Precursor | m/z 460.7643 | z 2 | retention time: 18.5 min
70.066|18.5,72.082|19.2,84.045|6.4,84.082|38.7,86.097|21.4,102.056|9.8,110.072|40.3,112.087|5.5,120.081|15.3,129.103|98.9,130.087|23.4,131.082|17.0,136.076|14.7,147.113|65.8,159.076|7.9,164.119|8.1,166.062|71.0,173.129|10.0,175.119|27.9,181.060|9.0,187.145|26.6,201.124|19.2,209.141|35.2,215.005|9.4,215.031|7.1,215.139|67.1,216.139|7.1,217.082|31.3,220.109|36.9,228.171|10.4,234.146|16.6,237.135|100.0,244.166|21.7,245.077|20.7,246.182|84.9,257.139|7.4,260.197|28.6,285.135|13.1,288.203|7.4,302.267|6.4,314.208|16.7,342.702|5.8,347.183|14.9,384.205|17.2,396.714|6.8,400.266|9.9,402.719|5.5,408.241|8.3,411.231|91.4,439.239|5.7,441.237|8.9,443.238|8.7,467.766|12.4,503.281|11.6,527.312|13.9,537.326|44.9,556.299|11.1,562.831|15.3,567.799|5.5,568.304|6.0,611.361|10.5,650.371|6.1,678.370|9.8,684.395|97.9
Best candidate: VHFHRPK, 99%
Modifications: none; Chemical formula: C43H65N15O8; Protein: Large ribosomal subunit protein uL23 N-terminal domain-containing protein (Esi_0184_0026, D7FP15); Location: 32-38; Taxon: Ectocarpus siliculosus; Observed mass: 919.514 Da; Peptide ends: one end was not made by the enzyme
Peaks accounted for: 70.066 imm P, 72.082 imm V, 84.082 imm K-17, 110.072 imm H, 112.087 imm R-17, 120.081 imm F, 129.103 y1-18, 130.087 y1-17, 147.113 y1, 209.141 a2, 237.135 b2, 244.166 y2, 342.702 y5^2, 384.205 b3, 400.266 y3, 402.719 y6-17^2, 411.231 y6^2, 441.237 int. FHR, 537.326 y4, 684.395 y5

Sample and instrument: Sampled organism(s): Ectocarpus siliculosus. Sample details: strain: Ec32; material: histones from isolated nuclei; extract: acid-extracted histones, SDS-PAGE gel band, protease digest. Peptides were generated by digestion with trypsin. Instrument and fragmentation method: Q Exactive HF-X, HCD.